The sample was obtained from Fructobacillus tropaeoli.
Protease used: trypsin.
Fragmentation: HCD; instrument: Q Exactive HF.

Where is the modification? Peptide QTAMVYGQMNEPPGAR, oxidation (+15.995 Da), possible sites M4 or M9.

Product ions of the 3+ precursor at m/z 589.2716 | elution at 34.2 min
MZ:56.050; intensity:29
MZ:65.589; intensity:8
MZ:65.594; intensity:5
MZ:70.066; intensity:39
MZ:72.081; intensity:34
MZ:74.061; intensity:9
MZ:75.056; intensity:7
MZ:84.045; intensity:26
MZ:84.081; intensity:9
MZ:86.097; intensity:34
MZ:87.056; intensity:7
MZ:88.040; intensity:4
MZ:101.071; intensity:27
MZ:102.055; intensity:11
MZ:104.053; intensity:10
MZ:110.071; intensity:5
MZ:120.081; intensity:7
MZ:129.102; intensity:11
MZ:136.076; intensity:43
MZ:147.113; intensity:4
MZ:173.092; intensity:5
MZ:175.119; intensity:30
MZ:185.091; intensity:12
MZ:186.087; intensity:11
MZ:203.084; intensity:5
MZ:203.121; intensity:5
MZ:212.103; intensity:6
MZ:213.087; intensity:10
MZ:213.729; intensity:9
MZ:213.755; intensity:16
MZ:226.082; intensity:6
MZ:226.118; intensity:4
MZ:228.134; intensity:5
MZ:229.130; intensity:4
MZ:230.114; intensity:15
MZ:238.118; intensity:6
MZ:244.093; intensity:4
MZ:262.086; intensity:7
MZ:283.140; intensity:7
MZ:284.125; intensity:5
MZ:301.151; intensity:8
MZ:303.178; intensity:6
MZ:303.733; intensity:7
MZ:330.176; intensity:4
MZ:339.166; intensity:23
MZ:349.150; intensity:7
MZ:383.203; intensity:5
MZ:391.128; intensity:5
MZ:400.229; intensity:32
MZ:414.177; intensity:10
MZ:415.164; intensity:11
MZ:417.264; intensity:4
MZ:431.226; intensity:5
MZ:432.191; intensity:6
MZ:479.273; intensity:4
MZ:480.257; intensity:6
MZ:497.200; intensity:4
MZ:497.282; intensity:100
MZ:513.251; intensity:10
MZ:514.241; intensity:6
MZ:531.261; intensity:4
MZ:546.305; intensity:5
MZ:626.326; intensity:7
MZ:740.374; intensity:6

A fit to b4 at 432.191 and b5 at 531.261 is obtained with M9 and not with M4. M9 carries the modification: QTAMVYGQM[Oxidation]NEPPGAR.

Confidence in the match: secure
Fragment ions:
70.066 immonium P
72.081 immonium V
74.061 immonium T
84.045 immonium E-18
87.056 immonium N
101.071 a1
102.055 immonium E
104.053 immonium M
136.076 immonium Y
173.092 internal-TA
175.119 y1
186.087 internal-GQ
203.084 internal-AM
212.103 b2-18
213.087 b2-17
226.082 internal-NE-18
226.118 internal-PGA
229.130 y2-17
230.114 b2
244.093 internal-NE
262.086 internal-M[Oxidation]N
283.140 b3-18
284.125 b3-17
301.151 b3
303.178 y3
349.150 internal-YGQ
383.203 y4-17
391.128 internal-M[Oxidation]NE
400.229 y4
414.177 b4-18
415.164 b4-17
432.191 b4
480.257 y5-17
497.282 y5
513.251 b5-18
531.261 b5
626.326 y6
740.374 y7